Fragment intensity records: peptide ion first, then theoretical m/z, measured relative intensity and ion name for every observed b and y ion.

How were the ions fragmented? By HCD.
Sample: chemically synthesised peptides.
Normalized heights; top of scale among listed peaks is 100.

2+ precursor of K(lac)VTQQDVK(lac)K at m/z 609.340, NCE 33
147.113	22	y1
300.192	21	b2
347.229	34	y2
401.239	14	b3
446.297	11	y3
459.748	2	y7(2+)
509.282	1	y8(2+)
561.324	12	y4
689.383	14	y5
772.384	7	b6
817.441	11	y6
871.452	3	b7
918.489	100	y7
1017.557	15	y8

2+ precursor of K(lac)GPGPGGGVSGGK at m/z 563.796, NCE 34
147.113	47	y1
204.134	7	y2
258.145	33	b2
261.156	9	y3
348.188	14	y4
355.198	15	b3
358.190	38	y9(2+)
386.701	10	y10(2+)
435.227	100	y11(2+)
447.256	6	y5
463.738	15	y12(2+)
509.272	33	b5
561.299	7	y7
566.293	8	b6
618.321	14	y8
715.373	63	y9
772.395	56	y10
779.405	11	b9
869.448	72	y11
926.469	34	y12

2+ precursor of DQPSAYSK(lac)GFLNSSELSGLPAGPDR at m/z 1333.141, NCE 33
175.119	19	y1
244.093	22	b2
341.146	4	b3
387.199	7	y3
428.178	4	b4
444.220	17	y4
499.215	5	b5
612.310	100	y6
662.278	5	b6
725.394	9	y7
782.416	17	y8
869.448	18	y9
982.532	15	y10
1111.574	5	y11
1198.606	10	y12
1285.638	26	y13
1399.681	29	y14
1512.765	29	y15
1659.834	9	y16
1716.855	39	y17
1916.971	9	y18

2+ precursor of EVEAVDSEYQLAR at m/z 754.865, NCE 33
175.119	100	y1
229.118	21	b2
358.161	12	b3
650.362	26	y5
866.437	33	y7
981.464	89	y8
1080.532	66	y9
1151.569	35	y10
1280.612	28	y11

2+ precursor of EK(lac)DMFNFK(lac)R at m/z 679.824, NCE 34
175.119	78	y1
330.166	19	b2
375.235	11	y2
445.193	6	b3
522.303	17	y3
636.346	45	y4
783.415	47	y5
914.455	35	y6
1029.482	100	y7

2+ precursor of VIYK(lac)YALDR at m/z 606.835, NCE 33
175.119	43	y1
213.160	19	b2
290.146	4	y2
376.223	1	b3
403.230	7	y3
405.723	1	b6(2+)
419.227	4	y6(2+)
474.267	19	y4
500.759	9	y7(2+)
576.339	2	b4
637.330	68	y5
810.440	1	b6
837.446	36	y6
1000.510	100	y7
1038.551	2	b8
1113.594	6	y8

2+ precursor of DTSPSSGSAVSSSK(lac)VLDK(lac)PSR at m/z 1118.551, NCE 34
175.119	33	y1
359.204	39	y3
559.320	95	y4
674.347	27	y5
787.431	50	y6
966.997	17	y18(2+)
1347.711	100	y11
1517.817	25	y13

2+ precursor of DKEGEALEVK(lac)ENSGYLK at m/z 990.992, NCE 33
147.113	43	y1
244.129	50	b2
260.197	44	y2
373.172	52	b3
423.260	23	y3
430.193	15	b4
480.282	31	y4
559.236	28	b5
567.314	41	y5
630.273	26	b6
681.357	47	y6
743.357	33	b7
810.399	71	y7
872.400	20	b8
933.478	12	y16(2+)
971.468	23	b9
1010.515	100	y8
1109.584	59	y9
1238.626	96	y10
1300.627	10	b11
1351.710	67	y11
1422.747	71	y12
1608.812	31	y14
1737.854	18	y15

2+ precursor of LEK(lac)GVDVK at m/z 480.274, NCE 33
147.113	56	y1
243.134	32	b2
246.181	100	y2
359.211	6	y6(2+)
361.208	29	y3
407.221	1	b7(2+)
423.732	4	y7(2+)
443.250	19	b3
460.277	6	y4
500.271	5	b4
517.298	72	y5
599.340	2	b5
714.367	4	b6
717.414	100	y6
846.457	51	y7

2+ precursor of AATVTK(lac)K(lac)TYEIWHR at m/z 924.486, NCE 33
143.081	10	b2
175.119	42	y1
244.129	45	b3
312.178	29	y2
343.198	12	b4
444.245	10	b5
498.257	50	y3
611.341	33	y4
644.361	4	b6
702.867	5	y9(2+)
740.384	26	y5
753.391	6	y10(2+)
903.447	39	y6
1004.495	93	y7
1204.611	100	y8
1404.727	46	y9
1505.775	72	y10
1604.843	6	y11

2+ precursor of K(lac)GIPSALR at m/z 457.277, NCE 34
175.119	18	y1
258.145	40	b2
272.166	6	y5(2+)
288.203	2	y2
359.240	2	y3
371.229	28	b3
446.272	7	y4
543.325	100	y5
656.409	8	y6
713.430	24	y7

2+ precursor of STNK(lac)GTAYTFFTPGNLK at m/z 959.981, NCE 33
147.113	3	y1
189.087	4	b2
260.197	3	y2
303.130	4	b3
374.240	5	y3
431.261	5	y4
503.246	13	b4
528.314	100	y5
560.267	2	b5
629.362	28	y6
661.315	1	b6
696.328	2	b12(2+)
732.352	1	b7
773.365	1	b14(2+)
776.430	13	y7
923.499	11	y8
1024.546	22	y9
1187.609	22	y10
1258.647	12	y11
1359.694	10	y12
1416.716	20	y13
1616.832	2	y14

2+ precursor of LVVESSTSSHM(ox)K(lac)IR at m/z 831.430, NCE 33
175.119	31	y1
213.160	100	b2
312.228	22	b3
524.266	8	y8(2+)
611.298	21	y10(2+)
635.354	11	y4
675.820	15	y11(2+)
725.354	29	y12(2+)
772.413	11	y5
859.445	10	y6
946.477	23	y7
1047.525	12	y8
1134.557	25	y9
1221.589	33	y10
1350.632	45	y11
1449.700	29	y12